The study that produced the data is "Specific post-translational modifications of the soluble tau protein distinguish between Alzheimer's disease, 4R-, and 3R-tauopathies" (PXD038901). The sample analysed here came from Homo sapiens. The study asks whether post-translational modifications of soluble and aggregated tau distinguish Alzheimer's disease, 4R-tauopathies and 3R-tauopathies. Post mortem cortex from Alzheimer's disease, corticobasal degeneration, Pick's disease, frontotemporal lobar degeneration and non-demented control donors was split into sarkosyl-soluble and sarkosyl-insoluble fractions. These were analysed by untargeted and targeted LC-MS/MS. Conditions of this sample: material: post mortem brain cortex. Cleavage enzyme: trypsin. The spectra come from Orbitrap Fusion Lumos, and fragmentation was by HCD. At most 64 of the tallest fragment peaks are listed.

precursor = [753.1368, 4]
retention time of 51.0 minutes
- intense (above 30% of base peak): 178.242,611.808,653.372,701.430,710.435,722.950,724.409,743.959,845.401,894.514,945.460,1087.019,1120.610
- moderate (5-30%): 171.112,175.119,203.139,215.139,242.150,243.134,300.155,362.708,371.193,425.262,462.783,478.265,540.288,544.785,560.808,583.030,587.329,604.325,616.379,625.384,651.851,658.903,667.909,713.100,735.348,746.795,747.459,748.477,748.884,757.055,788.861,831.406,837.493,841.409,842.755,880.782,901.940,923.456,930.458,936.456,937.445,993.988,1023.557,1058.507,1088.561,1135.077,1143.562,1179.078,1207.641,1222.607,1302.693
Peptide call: AGLELGAEPETIVNSGLISPEGLAIDHIR with a calcium ion in place of two protons (+37.947 Da) (unlocalised) [probable, 90%]
From protein: Nidogen-2 (NID2, Q14112)
Peak assignments: 175.119 [y1], 242.150 [b3], 300.155 [int(GLE)], 362.708 [y6 2+], 371.193 [b4], 425.262 [y3], 540.288 [y4], 560.808 [y10 2+], 604.325 [y11 2+], 653.372 [y5], 724.409 [y6], 748.884 [p-NH3 4+], 757.055 [y21 3+], 837.493 [y7], 842.755 [y24 3+], 894.514 [y8], 923.456 [y26 3+], 1023.557 [y9], 1120.610 [y10], 1135.077 [y21 2+], 1207.641 [y11]